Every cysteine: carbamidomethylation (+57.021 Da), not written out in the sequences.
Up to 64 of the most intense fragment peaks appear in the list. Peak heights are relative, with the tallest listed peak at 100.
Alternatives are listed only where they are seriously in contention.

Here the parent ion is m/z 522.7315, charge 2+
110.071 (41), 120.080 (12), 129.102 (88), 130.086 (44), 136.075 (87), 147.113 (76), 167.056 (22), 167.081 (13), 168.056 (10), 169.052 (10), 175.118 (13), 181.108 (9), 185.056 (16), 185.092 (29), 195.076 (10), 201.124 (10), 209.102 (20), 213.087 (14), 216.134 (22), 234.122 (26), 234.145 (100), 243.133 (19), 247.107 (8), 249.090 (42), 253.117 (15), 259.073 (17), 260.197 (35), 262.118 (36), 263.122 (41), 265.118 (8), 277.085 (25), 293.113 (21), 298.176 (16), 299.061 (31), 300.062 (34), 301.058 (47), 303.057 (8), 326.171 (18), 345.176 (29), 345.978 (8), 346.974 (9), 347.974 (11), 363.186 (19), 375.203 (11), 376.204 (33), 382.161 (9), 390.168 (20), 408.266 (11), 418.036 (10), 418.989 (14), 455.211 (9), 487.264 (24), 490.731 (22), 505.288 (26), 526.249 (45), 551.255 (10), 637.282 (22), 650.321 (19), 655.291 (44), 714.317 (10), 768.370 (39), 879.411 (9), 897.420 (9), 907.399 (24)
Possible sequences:
1. M(+15.99)ELEYESK	near certain
Modified residues: oxidation on M1 | Bond coverage: 7 of 7 | Order taken from the database: none
Ion assignments: {"129.102": "y1-H2O", "130.086": "y1-NH3", "136.075": "imm Y", "147.113": "y1", "213.087": "b2-CH4SO", "216.134": "y2-H2O", "234.145": "y2", "243.133": "internal-EL", "249.090": "a2", "259.073": "b2-H2O", "265.118": "internal-EY-CO", "277.085": "b2", "293.113": "internal-EY", "326.171": "b3-CH4SO", "345.176": "y3-H2O", "363.186": "y3", "390.168": "b3", "455.211": "b4-CH4SO", "490.731": "p-CH4SO 2+", "526.249": "y4", "637.282": "y5-H2O", "655.291": "y5", "768.370": "y6", "879.411": "y7-H2O", "897.420": "y7"}

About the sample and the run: Enzyme: trypsin. Peptides were fragmented with HCD and the spectra were recorded on Q Exactive.